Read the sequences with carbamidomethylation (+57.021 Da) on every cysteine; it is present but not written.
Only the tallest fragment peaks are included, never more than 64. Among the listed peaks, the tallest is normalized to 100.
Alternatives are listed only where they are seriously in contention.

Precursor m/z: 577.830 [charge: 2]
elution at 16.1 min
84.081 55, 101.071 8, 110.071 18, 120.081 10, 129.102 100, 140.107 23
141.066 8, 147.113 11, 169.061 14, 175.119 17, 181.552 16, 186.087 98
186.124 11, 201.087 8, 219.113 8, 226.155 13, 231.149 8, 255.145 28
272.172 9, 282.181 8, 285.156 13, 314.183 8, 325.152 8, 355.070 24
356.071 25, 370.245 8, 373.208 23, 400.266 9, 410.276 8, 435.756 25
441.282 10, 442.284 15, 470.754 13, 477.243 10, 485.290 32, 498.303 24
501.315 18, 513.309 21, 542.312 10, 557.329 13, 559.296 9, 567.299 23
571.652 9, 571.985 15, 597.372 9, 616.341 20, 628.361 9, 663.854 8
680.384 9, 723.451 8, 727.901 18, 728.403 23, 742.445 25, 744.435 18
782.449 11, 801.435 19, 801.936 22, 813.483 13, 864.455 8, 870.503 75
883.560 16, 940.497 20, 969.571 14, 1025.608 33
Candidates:
1. ANVGAGKK(+56.03)PKE (confidence 0.85)
Bond coverage: 7 of 10
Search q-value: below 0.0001
Protein's organism: Homo sapiens
Order taken from the database: G6-K7, P9-E11
Explained peaks:
84.081  immonium K-NH3
169.061  b2-NH3
186.087  b2
285.156  b3
314.183  internal GAGK
325.152  b4-NH3
370.245  internal GKK(+56.03)
373.208  y3
410.276  internal KK(+56.03)P
435.756  y8^2+
441.282  internal AGKK(+56.03)
485.290  y9^2+
542.312  y10^2+
557.329  y4
742.445  y6
782.449  b8
813.483  y7
870.503  y8
969.571  y9

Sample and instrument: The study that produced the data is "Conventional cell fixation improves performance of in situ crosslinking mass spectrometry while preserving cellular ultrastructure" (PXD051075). Species in the dataset: Escherichia coli and Homo sapiens. Recorded for this sample: strain: A549; material: cells; treatment: no fixation; dose: 1 mM labeling reagent; time: 30 min labeling; medium: Ham's F-12K with 10% FBS. Digest: trypsin. Setup: Orbitrap Eclipse, HCD.